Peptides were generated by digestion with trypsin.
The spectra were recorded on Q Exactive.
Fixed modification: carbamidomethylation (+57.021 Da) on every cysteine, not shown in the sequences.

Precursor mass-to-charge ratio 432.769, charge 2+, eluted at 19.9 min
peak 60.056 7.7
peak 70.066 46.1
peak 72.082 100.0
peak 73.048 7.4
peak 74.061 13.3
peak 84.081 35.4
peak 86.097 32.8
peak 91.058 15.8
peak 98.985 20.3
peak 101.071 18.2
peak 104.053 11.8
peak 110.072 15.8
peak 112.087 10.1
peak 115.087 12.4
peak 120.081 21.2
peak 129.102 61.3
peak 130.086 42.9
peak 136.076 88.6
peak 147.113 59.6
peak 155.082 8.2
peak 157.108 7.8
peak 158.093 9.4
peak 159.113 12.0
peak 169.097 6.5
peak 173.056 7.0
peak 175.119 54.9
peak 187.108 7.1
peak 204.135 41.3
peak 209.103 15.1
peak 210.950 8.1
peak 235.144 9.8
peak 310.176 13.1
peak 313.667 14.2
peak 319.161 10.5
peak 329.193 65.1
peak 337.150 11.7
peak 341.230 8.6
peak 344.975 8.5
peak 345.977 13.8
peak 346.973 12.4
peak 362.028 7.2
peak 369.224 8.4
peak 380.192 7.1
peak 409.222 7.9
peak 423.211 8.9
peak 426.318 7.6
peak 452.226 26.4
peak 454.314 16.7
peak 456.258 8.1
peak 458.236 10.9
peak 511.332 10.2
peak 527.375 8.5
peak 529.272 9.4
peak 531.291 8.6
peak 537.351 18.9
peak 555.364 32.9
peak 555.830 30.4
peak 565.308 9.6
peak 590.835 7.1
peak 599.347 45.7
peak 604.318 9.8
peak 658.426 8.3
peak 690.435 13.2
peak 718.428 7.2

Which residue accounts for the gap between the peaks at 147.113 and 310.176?
The residue matching the gap of 163.063 is tyrosine (Y), residue mass 163.063.

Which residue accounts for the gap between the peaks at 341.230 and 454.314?
The residue matching the gap of 113.084 is leucine or isoleucine (L/I), residue mass 113.084.

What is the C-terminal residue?
Lysine (K)

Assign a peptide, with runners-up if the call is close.
RAILTYK
ID confidence: 98%

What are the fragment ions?
- 74.061: imm. T
- 84.081: imm. K-NH3
- 86.097: imm. L/I
- 112.087: imm. R-NH3
- 129.102: y1-H2O
- 130.086: y1-NH3
- 136.076: imm. Y
- 147.113: y1
- 310.176: y2
- 341.230: b3
- 426.318: a4
- 454.314: b4
- 537.351: b5-H2O
- 555.364: b5
- 690.435: a6
- 718.428: b6

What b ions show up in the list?
b3, b4, b5 and b6.

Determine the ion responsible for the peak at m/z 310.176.
m/z 310.176 is y2: the last 2 residues (YK), charge 1+.

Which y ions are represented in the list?
y1 and y2.

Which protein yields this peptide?
Secreted protein (FRAAL6477, Q0RBT4), residues 95 to 101.